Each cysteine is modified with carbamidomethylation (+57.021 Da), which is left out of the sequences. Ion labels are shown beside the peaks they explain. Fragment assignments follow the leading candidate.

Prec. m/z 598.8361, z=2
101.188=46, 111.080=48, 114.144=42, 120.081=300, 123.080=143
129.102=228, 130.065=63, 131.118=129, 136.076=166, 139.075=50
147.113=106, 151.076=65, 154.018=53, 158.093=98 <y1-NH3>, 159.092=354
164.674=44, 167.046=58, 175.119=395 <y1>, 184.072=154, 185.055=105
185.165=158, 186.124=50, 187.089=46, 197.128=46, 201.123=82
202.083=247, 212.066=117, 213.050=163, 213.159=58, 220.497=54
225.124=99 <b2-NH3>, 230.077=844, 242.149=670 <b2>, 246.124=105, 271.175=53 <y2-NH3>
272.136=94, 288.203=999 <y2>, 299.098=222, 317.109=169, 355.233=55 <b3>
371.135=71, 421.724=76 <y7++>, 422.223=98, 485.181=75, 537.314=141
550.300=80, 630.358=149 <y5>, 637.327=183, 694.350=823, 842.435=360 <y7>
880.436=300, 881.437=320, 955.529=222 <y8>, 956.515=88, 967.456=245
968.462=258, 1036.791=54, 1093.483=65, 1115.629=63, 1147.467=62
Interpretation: IQLPDVENLR
Reliability: 99%
Chemical formula: C52H89N15O17
Error: +1.3 ppm
Intensity explained: 30%
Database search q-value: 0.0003
Organism: Mus musculus
Order not fixed by the main ion series: I1-Q2, P4-D5, V6-N8

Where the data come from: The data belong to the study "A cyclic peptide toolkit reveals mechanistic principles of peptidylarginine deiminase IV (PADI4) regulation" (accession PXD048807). Sample: Mus musculus. The sample: strain: E14 mouse embryonic stem cells; material: cell lysate; genotype: stable expression of human PADI4; extract: cyclic peptide pull-down. Enzymatic digestion was performed using trypsin. How were the spectra acquired? On Q Exactive, using HCD.